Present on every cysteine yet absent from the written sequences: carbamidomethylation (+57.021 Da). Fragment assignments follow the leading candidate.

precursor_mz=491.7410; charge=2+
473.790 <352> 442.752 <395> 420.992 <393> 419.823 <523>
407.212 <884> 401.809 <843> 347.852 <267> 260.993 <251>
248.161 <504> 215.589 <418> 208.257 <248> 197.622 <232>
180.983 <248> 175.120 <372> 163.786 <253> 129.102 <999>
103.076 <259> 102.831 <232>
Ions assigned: no ion series assigned
Rank 1: none found
Observed mass: 981.467 Da

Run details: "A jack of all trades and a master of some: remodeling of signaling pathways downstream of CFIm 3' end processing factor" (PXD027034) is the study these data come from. The sample originates from Homo sapiens. Conditions of this sample: material: cultured cells (cell line). What were the spectra measured on? Q Exactive HF.